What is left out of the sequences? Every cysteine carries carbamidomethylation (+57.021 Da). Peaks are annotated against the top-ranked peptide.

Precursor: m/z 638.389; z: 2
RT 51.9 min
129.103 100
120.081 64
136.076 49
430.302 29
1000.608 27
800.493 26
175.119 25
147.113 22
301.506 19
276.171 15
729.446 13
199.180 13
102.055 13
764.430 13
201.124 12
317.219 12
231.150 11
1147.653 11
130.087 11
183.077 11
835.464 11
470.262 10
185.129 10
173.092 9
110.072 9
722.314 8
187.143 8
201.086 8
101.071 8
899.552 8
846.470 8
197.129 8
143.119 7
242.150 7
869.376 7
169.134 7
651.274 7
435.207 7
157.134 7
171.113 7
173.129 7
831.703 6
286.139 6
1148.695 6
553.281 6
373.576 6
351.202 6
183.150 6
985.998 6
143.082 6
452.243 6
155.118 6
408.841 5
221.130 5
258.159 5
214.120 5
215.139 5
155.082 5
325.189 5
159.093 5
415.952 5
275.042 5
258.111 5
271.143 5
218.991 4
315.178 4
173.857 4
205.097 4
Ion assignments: {"y(1)": 147.113, "y(3)": 317.219, "y(4)": 430.302, "y(7)": 729.446, "y(8)": 800.493, "y(9)": 899.552, "y(10)": 1000.608, "y(11)": 1147.653, "b(2)": 276.171, "b(8)": 846.470, "y(1)-H2O": 129.103, "y(1)-NH3": 130.087, "b(2)-H2O": 258.159, "internal VAA": 242.150, "internal DLG": 286.139, "imm(F)": 120.081}
Possible identities:
- KFTVAALDLGIK - 99%
Elemental formula: C60H102N14O16
Monoisotopic mass: 1274.7598 Da
Cleavages seen: 8 of 11
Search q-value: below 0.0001
Protein's organism: Streptomyces peucetius
Neutral mass: 1274.763 Da
Order not shown by the fragments: A6-D8, G10-I11

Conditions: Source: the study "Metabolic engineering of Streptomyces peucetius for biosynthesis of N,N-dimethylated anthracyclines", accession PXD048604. In terms of species, the sample is from Streptomyces peucetius subsp. caesius. Cleaved with trypsin. Acquisition details: instrument Q Exactive HF, fragmentation HCD.